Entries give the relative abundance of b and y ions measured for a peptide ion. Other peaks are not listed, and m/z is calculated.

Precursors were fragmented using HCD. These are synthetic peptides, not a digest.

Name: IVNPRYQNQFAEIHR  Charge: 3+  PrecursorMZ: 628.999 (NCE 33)
175.119	25	y1
213.160	18	b2
312.178	5	y2
327.203	5	b3
425.262	8	y3
554.305	9	y4
580.357	3	b5
625.342	25	y5
630.828	5	b10^2
772.410	21	y6
779.897	43	y12^2
836.919	100	y13^2
886.453	26	y14^2
900.469	4	y7
985.521	8	b8
1014.512	4	y8

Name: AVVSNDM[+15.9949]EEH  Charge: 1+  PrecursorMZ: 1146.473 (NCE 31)
156.077	97	y1
171.113	44	b2
270.181	29	b3
285.119	59	y2
414.162	71	y3
561.197	67	y4
586.283	46	b6
676.224	46	y5
877.299	100	y7
976.368	49	y8

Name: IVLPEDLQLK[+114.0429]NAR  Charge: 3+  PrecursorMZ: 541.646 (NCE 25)
213.160	39	b2
326.244	7	b3
358.214	1	y5^2
360.199	3	y3
478.785	2	y7^2
536.299	1	y8^2
600.820	2	y9^2
602.337	6	y4
649.347	99	y10^2
667.366	1	b6
705.889	100	y11^2
715.421	6	y5
755.423	5	y12^2
843.480	3	y6
956.564	2	y7
1071.591	2	y8
1200.633	1	y9
1297.686	1	y10

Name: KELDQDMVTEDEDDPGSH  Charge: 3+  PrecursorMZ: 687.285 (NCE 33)
156.077	43	y1
199.095	2	y4^2
243.109	10	y2
258.145	2	b2
300.130	7	y3
365.174	3	b6^2
371.229	4	b3
397.183	100	y4
486.256	6	b4
512.210	8	y5
530.753	3	b9^2
614.314	4	b5
627.237	10	y6
729.341	34	b6
756.279	7	y7
860.382	26	b7
871.306	13	y8
959.450	12	b8
1000.349	5	y9
1060.498	2	b9
1101.397	7	y10

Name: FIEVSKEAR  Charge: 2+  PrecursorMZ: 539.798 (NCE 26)
175.119	4	y1
246.156	21	y2
261.160	34	b2
345.201	3	y6^2
375.199	6	y3
390.202	25	b3
409.722	44	y7^2
466.264	21	y8^2
489.271	5	b4
503.294	8	y4
576.303	2	b5
590.326	42	y5
689.394	37	y6
818.437	100	y7
833.440	9	b7
931.521	4	y8